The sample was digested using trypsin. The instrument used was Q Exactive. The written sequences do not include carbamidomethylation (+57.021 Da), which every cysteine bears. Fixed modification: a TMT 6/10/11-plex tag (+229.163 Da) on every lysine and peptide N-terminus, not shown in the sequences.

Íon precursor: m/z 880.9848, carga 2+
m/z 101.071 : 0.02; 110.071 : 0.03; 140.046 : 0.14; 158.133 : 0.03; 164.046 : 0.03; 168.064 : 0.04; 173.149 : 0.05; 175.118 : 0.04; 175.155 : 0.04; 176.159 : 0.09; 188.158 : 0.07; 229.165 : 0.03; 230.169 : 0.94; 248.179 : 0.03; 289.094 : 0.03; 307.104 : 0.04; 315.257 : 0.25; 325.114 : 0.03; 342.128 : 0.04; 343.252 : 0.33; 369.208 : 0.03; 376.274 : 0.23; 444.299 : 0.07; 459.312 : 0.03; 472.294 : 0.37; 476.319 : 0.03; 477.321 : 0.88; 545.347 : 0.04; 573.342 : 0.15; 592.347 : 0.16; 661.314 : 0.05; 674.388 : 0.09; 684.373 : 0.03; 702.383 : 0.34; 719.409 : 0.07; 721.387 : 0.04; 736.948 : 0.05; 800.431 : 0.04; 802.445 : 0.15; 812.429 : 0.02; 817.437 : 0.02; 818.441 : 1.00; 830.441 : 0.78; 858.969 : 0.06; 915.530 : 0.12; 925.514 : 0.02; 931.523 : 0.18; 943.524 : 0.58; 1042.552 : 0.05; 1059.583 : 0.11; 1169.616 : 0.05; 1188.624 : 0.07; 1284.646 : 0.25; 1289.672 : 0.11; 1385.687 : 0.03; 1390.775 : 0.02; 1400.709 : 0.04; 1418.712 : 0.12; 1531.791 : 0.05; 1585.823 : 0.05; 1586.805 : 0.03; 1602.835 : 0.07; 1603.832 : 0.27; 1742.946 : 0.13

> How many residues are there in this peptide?
Its length is 11 residues.

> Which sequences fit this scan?
IETEQLPEDTK (prob. 99%)

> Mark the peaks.
y5 818.441 | intact tag 230.169 | y2 477.321 | b5 830.441 | b6 943.524 | b2 472.294 | b4 702.383 | b1 343.252 | b9 1284.646 | a1 315.257 | y1 376.274 | y6 931.523 | y3 592.347 | a5 802.445 | b3 573.342 | a6 915.530 | y10 1418.712 | y9 1289.672 | y7 1059.583 | a4 674.388 | y8 1188.624 | a2 444.299 | b8 1169.616 | y7-NH3 1042.552 | y10-H2O 1400.709 | int(PED) 342.128 | y5-H2O 800.431 | y4 721.387 | a3 545.347 | b10 1385.687 | b4-H2O 684.373 | y2-H2O 459.312 | b6-H2O 925.514 | b5-H2O 812.429 | imm. Q 101.071

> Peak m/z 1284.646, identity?
m/z: 1284.646 | Ion: b9 | Description: the first 9 residues (IETEQLPED), charge 1+